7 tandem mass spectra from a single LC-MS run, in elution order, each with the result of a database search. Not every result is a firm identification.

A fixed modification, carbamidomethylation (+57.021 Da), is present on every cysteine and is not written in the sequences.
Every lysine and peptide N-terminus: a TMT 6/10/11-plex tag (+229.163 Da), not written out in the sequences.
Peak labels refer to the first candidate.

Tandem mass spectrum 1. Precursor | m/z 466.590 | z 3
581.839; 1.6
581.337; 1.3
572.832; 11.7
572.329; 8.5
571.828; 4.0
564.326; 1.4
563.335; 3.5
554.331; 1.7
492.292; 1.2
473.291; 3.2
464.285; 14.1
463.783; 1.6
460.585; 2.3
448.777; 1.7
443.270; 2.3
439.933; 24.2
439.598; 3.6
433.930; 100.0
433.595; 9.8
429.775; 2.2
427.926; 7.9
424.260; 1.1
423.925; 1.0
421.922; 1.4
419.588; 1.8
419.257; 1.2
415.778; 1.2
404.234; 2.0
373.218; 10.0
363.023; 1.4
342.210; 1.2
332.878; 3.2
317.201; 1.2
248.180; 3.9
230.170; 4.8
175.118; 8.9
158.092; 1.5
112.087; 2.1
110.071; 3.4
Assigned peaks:
| m/z | ion |
|---|---|
| 175.118 | y1 |
| 373.218 | y3 |
| 317.201 | b1 |
| 404.234 | b2 |
| 429.775 | b4 2+ |
| 158.092 | y1-NH3 |
| 448.777 | y6-H3PO4 2+ |
| 492.292 | y7-H3PO4 2+ |
| 464.285 | b5-H3PO4 2+ |
| 563.335 | b7-H3PO4 2+ |
| 473.291 | a3 |
| 433.930 | precursor-H3PO4 3+ |
| 460.585 | precursor-H2O 3+ |
| 112.087 | R-NH3 immonium |
| 230.170 | intact tag |
Peptide: SSPKS[+79.9663]PTR - confident, 99%
Chemical formula: C51[13C]8H103N14[15N]2O20P | Backbone bonds with an ion: 5 of 7

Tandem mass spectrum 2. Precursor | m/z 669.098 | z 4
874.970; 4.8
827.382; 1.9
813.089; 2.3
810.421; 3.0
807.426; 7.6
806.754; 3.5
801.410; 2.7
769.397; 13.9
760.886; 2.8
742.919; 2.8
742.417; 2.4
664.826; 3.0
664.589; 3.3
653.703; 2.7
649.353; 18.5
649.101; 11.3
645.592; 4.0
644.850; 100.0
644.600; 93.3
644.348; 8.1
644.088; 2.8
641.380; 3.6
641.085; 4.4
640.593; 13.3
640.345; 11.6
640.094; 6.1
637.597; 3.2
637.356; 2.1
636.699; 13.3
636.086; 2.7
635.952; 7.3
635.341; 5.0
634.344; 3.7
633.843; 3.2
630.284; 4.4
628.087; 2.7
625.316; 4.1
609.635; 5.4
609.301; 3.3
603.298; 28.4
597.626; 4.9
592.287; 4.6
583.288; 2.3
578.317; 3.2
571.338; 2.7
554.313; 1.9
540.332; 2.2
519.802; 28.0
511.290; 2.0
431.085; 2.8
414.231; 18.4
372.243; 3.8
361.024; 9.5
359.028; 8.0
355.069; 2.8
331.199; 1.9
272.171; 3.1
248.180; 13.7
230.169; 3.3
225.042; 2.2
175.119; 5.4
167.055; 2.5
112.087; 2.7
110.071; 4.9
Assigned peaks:
| m/z | ion |
|---|---|
| 175.119 | y1 |
| 519.802 | y7 2+ |
| 603.298 | y8 2+ |
| 414.231 | b6 2+ |
| 578.317 | b9 2+ |
| 635.341 | b10 2+ |
| 511.290 | y7-NH3 2+ |
| 554.313 | y8-H3PO4 2+ |
| 874.970 | y14-H3PO4 2+ |
| 810.421 | b6-NH3 |
| 769.397 | b13-H3PO4 2+ |
| 644.600 | precursor-H3PO4 4+ |
| 664.589 | precursor-H2O 4+ |
| 110.071 | H immonium |
| 112.087 | R-NH3 immonium |
| 230.169 | intact tag |
| 644.850 | precursor-H3PO4 4+ isotope |
Peptide: ARPGTDITNNAQS[+79.9663]PSHKGQR - probable, 90%
Chemical formula: C102[13C]8H184N35[15N]2O38P | Backbone bonds with an ion: 6 of 19 | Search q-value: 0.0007

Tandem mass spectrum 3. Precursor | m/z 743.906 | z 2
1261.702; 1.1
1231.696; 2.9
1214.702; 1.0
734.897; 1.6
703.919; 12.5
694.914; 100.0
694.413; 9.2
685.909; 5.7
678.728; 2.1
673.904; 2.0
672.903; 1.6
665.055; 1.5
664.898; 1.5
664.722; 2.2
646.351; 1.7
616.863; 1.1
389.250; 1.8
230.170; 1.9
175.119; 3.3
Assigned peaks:
| m/z | ion |
|---|---|
| 175.119 | y1 |
| 389.250 | y3 |
| 646.351 | y5 |
| 1214.702 | b7-H3PO4 |
| 694.914 | precursor-H3PO4 2+ |
| 734.897 | precursor-H2O 2+ |
| 230.170 | intact tag |
Peptide: S[+79.9663]KSQETLR - possible, 50% / SKS[+79.9663]QETLR - unlikely, 35%

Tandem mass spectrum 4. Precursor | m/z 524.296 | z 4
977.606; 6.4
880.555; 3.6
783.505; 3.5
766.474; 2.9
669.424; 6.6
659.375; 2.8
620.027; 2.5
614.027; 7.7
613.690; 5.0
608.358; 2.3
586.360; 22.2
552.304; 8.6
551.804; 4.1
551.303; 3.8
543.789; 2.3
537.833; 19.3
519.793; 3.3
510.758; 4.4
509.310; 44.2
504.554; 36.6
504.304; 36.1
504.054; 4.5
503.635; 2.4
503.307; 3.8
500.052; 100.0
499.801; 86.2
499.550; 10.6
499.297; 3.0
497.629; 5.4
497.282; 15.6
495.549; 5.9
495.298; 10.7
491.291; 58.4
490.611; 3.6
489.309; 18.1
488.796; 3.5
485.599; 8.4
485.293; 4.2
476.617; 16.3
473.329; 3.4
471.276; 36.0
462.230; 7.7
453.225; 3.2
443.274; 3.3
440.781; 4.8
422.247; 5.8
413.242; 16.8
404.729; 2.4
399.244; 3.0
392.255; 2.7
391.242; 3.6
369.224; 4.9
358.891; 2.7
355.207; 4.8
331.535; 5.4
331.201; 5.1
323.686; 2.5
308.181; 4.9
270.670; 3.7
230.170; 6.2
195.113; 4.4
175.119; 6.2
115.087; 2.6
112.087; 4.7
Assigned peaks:
| m/z | ion |
|---|---|
| 175.119 | y1 |
| 783.505 | y5 |
| 392.255 | y5 2+ |
| 880.555 | y6 |
| 440.781 | y6 2+ |
| 977.606 | y7 |
| 489.309 | y7 2+ |
| 537.833 | y8 2+ |
| 358.891 | y8 3+ |
| 586.360 | y9 2+ |
| 391.242 | y9 3+ |
| 443.274 | y10 3+ |
| 509.310 | y12 3+ |
| 462.230 | b6 2+ |
| 510.758 | b7 2+ |
| 669.424 | y4-NH3 |
| 766.474 | y5-NH3 |
| 471.276 | b3-H3PO4 |
| 413.242 | b6-H3PO4 2+ |
| 453.225 | b6-H2O 2+ |
| 499.801 | precursor-H3PO4 4+ |
| 519.793 | precursor-H2O 4+ |
| 195.113 | int. PP |
| 355.207 | int. PTR |
| 112.087 | R-NH3 immonium |
| 230.170 | intact tag |
| 500.052 | precursor-H3PO4 4+ isotope |
Peptide: TGT[+79.9663]PTRPPPPPPGKR - likely, 80% / T[+79.9663]GTPTRPPPPPPGKR - unlikely, 15%

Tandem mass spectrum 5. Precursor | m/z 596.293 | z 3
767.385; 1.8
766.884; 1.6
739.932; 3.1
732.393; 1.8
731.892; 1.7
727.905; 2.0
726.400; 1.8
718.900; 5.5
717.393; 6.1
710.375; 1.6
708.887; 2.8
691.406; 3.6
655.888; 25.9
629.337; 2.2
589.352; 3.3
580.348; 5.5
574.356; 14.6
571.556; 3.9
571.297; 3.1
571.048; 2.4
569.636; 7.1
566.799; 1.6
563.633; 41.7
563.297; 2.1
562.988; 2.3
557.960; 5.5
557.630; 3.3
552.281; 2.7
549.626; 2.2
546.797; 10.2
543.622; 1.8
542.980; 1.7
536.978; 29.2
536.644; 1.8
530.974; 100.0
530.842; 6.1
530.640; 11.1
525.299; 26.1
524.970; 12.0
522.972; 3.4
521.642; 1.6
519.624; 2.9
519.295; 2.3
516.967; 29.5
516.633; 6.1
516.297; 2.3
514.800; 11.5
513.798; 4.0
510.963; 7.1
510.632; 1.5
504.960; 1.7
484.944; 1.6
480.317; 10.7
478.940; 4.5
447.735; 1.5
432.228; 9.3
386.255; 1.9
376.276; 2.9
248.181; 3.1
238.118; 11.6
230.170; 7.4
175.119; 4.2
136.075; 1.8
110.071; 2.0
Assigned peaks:
| m/z | ion |
|---|---|
| 175.119 | y1 |
| 432.228 | b2 |
| 386.255 | y5-H3PO4 2+ |
| 629.337 | y8-H3PO4 2+ |
| 563.633 | precursor-H3PO4 3+ |
| 136.075 | Y immonium |
| 230.170 | intact tag |
Peptide: SDSRY[+79.9663]GS[+79.9663]LKR - possible, 40% / SDS[+79.9663]RYGS[+79.9663]LKR - unlikely, 35% / SDS[+79.9663]RY[+79.9663]GSLKR - unlikely, 10%

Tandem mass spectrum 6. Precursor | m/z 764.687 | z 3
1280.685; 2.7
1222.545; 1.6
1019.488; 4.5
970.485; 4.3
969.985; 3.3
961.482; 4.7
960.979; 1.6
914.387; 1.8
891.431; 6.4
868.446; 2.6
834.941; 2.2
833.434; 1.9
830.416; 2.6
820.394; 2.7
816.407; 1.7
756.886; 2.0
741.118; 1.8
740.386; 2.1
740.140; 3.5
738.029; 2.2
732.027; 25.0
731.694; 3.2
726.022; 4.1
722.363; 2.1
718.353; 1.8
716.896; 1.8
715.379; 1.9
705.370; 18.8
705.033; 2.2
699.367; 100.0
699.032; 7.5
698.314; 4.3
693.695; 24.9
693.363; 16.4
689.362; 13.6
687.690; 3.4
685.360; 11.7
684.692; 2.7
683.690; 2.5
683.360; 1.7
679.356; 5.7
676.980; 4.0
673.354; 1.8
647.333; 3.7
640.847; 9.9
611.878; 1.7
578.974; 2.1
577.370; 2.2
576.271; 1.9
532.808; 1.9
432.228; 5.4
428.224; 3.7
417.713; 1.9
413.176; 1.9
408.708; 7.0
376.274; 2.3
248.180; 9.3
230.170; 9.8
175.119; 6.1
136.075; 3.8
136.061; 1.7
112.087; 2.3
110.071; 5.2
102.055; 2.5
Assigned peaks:
| m/z | ion |
|---|---|
| 175.119 | y1 |
| 432.228 | b2 |
| 532.808 | b5 2+ |
| 1280.685 | b7 |
| 640.847 | b7 2+ |
| 428.224 | y4-H3PO4 |
| 914.387 | y7-H3PO4 |
| 756.886 | b9-H3PO4 2+ |
| 834.941 | b10-H3PO4 2+ |
| 732.027 | precursor-H3PO4 3+ |
| 112.087 | R-NH3 immonium |
| 136.075 | Y immonium |
| 230.170 | intact tag |
Peptide: SDKQFTDYS[+79.9663]RPSS[+79.9663]R - possible, 45% / SDKQFTDYS[+79.9663]RPS[+79.9663]SR - unlikely, 35%

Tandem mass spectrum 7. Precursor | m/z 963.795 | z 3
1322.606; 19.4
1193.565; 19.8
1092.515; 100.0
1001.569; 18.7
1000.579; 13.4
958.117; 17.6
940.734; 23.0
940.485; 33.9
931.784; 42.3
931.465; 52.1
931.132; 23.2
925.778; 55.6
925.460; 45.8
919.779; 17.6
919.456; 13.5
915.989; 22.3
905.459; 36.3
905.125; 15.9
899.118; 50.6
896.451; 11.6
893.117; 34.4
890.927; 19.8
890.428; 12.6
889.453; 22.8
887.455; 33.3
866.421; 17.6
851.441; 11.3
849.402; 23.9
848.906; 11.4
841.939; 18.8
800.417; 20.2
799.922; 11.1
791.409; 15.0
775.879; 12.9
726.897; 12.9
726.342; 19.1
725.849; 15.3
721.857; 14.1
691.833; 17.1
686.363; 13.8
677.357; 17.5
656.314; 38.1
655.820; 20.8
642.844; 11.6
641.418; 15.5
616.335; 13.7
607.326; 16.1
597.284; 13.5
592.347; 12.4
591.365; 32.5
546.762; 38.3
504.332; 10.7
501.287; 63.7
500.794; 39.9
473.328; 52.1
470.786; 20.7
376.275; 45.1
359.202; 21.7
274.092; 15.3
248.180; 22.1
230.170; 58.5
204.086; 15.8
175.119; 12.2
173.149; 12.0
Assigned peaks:
| m/z | ion |
|---|---|
| 376.275 | y1 |
| 504.332 | y2 |
| 591.365 | y3 |
| 866.421 | y5 |
| 1092.515 | y7 |
| 546.762 | y7 2+ |
| 1193.565 | y8 |
| 597.284 | y8 2+ |
| 1322.606 | y9 |
| 655.820 | b7 2+ |
| 848.906 | b11 2+ |
| 849.402 | y5-NH3 |
| 1000.579 | b5-H3PO4 |
| 500.794 | b5-H3PO4 2+ |
| 725.849 | b9-H2O 2+ |
| 726.342 | b9-NH3 2+ |
| 775.879 | b10-NH3 2+ |
| 799.922 | b11-H3PO4 2+ |
| 890.428 | b12-H2O 2+ |
| 890.927 | b12-NH3 2+ |
| 931.132 | precursor-H3PO4 3+ |
| 958.117 | precursor-NH3 3+ |
| 230.170 | intact tag |
| 800.417 | b11-H3PO4 2+ isotope |
| 931.465 | precursor-H3PO4 3+ isotope |
Peptide: KQESS[+79.9663]PDASVETPECDSQK - probable, 85% / KQES[+79.9663]SPDASVETPECDSQK - unlikely, 15%
Chemical formula: C108[13C]12H197N27[15N]3O47PS | Backbone bonds with an ion: 8 of 18

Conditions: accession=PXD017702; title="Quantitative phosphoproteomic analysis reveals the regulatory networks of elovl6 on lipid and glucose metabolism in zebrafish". Organism: Danio rerio. Conditions of this sample: material: liver; extract: IMAC phosphopeptide enrichment; tmt mix: wild type and elovl6 knockout livers. The proteins were cleaved with trypsin. Spectra were recorded on Q Exactive Plus using HCD fragmentation.